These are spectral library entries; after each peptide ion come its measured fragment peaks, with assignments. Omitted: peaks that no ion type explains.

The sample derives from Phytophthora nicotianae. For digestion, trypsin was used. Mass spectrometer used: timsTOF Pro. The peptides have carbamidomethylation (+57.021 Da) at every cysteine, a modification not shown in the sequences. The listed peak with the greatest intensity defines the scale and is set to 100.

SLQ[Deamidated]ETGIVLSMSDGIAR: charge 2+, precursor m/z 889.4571
mz: 416.265, int: 3 <y4+>
mz: 459.211, int: 5 <b4+>
mz: 532.262, int: 4 <a5+>
mz: 542.252, int: 5 <b5-H2O+>
mz: 560.264, int: 8 <b5+>
mz: 599.268, int: 9 <b6-H2O+>
mz: 601.319, int: 6 <y12-NH3++>
mz: 617.277, int: 18 <b6+>
mz: 618.320, int: 4 <y6+>
mz: 702.372, int: 8 <a7+>
mz: 712.362, int: 11 <b7-H2O+>
mz: 730.362, int: 41 <b7+>
mz: 789.408, int: 11 <y15++>
mz: 811.426, int: 5 <b8-H2O+>
mz: 819.367, int: 4 <y8-NH3+>
mz: 829.431, int: 35 <b8+>
mz: 836.392, int: 56 <y8+>
mz: 880.442, int: 16 <prec-H2O++>
mz: 924.499, int: 5 <b9-H2O+>
mz: 942.526, int: 29 <b9+>
mz: 949.479, int: 66 <y9+>
mz: 1029.537, int: 8 <b10+>
mz: 1048.546, int: 60 <y10+>
mz: 1161.641, int: 6 <y11+>
mz: 1218.653, int: 7 <y12+>
mz: 1219.651, int: 10 <y12+ isotope>
mz: 1319.705, int: 15 <y13+>
mz: 1448.753, int: 9 <y14+>
mz: 1777.898, int: 100 <prec+>
Reliability: 0.98